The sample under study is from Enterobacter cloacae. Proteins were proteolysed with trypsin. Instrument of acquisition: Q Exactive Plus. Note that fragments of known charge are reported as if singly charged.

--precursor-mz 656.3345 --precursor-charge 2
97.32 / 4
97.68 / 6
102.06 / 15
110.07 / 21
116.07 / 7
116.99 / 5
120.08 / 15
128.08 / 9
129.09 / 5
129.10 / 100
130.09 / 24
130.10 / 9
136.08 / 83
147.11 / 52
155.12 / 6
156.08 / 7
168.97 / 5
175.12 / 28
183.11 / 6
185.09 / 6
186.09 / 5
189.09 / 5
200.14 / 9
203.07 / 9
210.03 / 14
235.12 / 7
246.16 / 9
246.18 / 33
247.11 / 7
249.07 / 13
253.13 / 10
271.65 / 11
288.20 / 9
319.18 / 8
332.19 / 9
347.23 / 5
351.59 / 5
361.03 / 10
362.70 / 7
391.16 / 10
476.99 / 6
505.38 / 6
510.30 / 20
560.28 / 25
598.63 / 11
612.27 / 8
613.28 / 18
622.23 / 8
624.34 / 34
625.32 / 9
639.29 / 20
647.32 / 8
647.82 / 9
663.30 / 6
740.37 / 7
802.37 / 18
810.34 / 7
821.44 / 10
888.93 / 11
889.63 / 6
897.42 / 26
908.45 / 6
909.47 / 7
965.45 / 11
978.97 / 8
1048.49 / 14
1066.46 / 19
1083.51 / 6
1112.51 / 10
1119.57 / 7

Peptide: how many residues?
The peptide is 12 residues long.

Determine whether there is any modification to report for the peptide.
Yes. On the peptide: oxidation on M4.

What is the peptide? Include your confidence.
KAGM[Oxidation]SPVDYTVK (confidence 99%)

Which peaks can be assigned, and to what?
129.10 is y1-H2O, 130.09 is y1-NH3, 136.08 is Imm-Y, 147.11 is y1, 183.11 is b2-NH3, 200.14 is b2, 246.18 is y2, 347.23 is y3, 362.70 is y6 2+, 510.30 is y4, 624.34 is parent-CH4SO 2+, 625.32 is y5, 647.32 is parent-H2O 2+, 647.82 is parent-NH3 2+, 802.37 is b8, 821.44 is y7, 965.45 is b9, 1048.49 is b10-H2O, 1112.51 is y10, 1119.57 is y11-CH4SO

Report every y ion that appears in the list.
y1, y2, y3, y4, y5, y6, y7 and y10.